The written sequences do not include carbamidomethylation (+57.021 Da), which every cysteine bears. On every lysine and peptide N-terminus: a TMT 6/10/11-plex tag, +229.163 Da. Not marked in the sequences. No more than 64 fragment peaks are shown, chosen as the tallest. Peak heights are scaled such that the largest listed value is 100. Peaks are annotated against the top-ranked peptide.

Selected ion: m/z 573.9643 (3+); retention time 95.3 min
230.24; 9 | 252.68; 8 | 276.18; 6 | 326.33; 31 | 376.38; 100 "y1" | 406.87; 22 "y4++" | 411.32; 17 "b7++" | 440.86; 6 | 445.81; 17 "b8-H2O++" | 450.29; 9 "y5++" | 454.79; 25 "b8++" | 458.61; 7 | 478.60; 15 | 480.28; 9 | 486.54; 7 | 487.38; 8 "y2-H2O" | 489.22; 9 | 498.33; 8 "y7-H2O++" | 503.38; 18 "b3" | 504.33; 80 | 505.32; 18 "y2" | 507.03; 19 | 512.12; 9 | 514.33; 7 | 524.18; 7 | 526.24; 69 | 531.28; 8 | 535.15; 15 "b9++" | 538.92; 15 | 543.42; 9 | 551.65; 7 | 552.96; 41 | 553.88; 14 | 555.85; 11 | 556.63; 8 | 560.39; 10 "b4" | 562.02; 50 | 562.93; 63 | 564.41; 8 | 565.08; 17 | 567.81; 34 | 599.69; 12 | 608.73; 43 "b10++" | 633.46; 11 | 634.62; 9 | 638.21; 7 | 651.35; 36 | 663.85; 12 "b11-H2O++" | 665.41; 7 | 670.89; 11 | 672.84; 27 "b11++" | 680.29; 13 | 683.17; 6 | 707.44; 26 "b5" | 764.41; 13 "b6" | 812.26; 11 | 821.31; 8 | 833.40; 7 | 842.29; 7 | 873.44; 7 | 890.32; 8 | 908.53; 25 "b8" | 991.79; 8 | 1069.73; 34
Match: SSVGFGGSCFQ[+0.9840]K
Reliability: 45%

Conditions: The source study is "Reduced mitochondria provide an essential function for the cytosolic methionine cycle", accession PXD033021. Organism(s): Paratrimastix pyriformis. Sample conditions: material: cells; tmt channels: differential centrifugation subcellular fractions (LOPIT). Protease used: trypsin. Which instrument and fragmentation? Orbitrap Fusion and CID. The fragment scans are low resolution (about ±0.5 m/z).